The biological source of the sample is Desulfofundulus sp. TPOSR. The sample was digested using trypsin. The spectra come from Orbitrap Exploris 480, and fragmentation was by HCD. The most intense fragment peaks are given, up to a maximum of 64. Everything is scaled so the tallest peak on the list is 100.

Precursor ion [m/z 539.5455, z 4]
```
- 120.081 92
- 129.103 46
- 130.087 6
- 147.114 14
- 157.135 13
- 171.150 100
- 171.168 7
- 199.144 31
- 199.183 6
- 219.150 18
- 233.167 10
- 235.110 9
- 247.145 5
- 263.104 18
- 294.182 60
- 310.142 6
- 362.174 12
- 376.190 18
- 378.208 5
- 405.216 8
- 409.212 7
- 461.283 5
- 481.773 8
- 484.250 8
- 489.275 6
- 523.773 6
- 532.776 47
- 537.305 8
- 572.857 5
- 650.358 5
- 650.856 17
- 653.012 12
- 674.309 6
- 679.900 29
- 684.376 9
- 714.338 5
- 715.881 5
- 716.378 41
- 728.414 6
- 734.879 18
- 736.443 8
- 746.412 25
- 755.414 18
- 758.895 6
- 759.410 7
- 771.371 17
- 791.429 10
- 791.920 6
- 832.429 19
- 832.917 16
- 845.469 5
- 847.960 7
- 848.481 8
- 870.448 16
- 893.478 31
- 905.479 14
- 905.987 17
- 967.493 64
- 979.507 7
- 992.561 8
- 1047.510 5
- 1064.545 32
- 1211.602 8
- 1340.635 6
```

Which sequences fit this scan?
VVFDLIKEFPPDAFKDFK
Match probability: 0.99

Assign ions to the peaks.
m/z 120.081: Imm-F
m/z 129.103: y1-H2O
m/z 130.087: y1-NH3
m/z 147.114: y1
m/z 171.150: a2
m/z 199.144: b2
m/z 219.150: internal VF-CO
m/z 235.110: internal FD-CO
m/z 247.145: internal VF
m/z 263.104: internal FD
m/z 294.182: y2
m/z 310.142: internal PPD
m/z 362.174: internal VFD
m/z 376.190: internal FDL
m/z 378.208: y6++
m/z 405.216: internal KEF
m/z 409.212: y3
m/z 484.250: y8++
m/z 489.275: internal FDLI
m/z 523.773: y9-H2O++
m/z 532.776: y9++
m/z 537.305: y4
m/z 653.012: y16+++
m/z 684.376: y5
m/z 734.879: y12++
m/z 755.414: y6
m/z 791.429: y13++
m/z 847.960: y14++
m/z 870.448: y7
m/z 905.479: y15++
m/z 905.987: y15++ isotope
m/z 967.493: y8
m/z 1047.510: y9-NH3
m/z 1064.545: y9
m/z 1211.602: y10

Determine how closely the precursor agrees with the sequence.
Calc. m/z 539.5423, error +5.9 ppm.

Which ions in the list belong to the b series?
b2.